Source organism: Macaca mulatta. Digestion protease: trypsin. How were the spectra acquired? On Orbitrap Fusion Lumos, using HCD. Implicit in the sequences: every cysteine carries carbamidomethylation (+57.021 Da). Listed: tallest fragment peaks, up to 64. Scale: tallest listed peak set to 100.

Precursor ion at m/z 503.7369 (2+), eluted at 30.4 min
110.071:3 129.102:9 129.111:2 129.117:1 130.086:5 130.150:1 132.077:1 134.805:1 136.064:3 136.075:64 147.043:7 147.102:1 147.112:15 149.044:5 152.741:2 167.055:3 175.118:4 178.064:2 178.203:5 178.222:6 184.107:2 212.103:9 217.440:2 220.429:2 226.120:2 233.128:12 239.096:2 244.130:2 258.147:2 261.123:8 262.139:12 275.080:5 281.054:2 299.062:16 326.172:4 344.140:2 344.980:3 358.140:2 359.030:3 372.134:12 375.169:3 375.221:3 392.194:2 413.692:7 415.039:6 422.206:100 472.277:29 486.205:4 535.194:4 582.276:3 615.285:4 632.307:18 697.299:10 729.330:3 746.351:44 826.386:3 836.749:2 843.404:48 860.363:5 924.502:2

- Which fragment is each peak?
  {"y7^2": 422.206, "immonium Y": 136.075, "y7": 843.404, "y6": 746.351, "y4": 472.277, "y5": 632.307, "y1": 147.112, "y2": 262.139, "int PNC": 372.134, "a2": 233.128, "int PNCPLD": 697.299, "y1-H2O": 129.102, "int PN": 212.103, "b2": 261.123, "y7-NH3^2": 413.692, "y1-NH3": 130.086, "int NC": 275.080, "b7": 860.363, "int CPLD": 486.205, "int PLD": 326.172, "y5-NH3": 615.285, "b4": 535.194, "y6-NH3": 729.330, "b3": 375.169, "y3": 375.221, "y7-NH3": 826.386, "b3-NH3": 358.140, "y2-H2O": 244.130, "int PN-CO": 184.107}

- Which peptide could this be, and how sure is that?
  YPNCPLDK (prob. 99%)

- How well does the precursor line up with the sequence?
  Against the calculated m/z of 503.7368, the error is +0.3 ppm.

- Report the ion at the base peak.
  You are looking at y7^2 at m/z 422.206, which corresponds to the last 7 residues (PNCPLDK), charge 2+.